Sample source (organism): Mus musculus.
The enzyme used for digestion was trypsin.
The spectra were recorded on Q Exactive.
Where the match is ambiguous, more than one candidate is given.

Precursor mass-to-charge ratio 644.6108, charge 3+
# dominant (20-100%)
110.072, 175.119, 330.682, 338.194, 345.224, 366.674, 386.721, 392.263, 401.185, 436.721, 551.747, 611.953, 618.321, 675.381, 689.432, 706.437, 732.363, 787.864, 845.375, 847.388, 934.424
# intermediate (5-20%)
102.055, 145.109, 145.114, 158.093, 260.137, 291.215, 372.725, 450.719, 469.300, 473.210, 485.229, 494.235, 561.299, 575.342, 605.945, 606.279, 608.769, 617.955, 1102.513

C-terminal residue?
Arginine, R.

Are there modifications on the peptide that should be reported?
Yes, the peptide bears an iTRAQ 4-plex tag on the N-terminus and phosphorylation on S7.

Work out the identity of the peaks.
175.119: y1 +R | 345.224: y3 +AV | 561.299: y5 +SE | 618.321: y6 +G | 732.363: y7 +N | 847.388: y8 +D | 934.424: y9 +S | 260.137: b1 +[iTRAQ4plex]-D | 366.674: b6²⁺ | 158.093: y1-NH3 | 1102.513: y11-H3PO4 | 787.864: y16-H3PO4²⁺ | 401.185: b7-H3PO4²⁺ | 450.719: b8-H3PO4²⁺ | 494.235: b9-H3PO4²⁺ | 551.747: b10-H3PO4²⁺ | 608.769: b11-H3PO4²⁺ | 611.953: parent-H3PO4³⁺ | 102.055: immonium E | 145.109: tag ion

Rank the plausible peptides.
[iTRAQ4plex]-DSGRGDS[Phospho]VSDNGSEAVR - 99%

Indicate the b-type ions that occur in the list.
b1 and b6.

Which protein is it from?
Programmed cell death protein 4 (Pdcd4, Q61823), residues 70 to 86.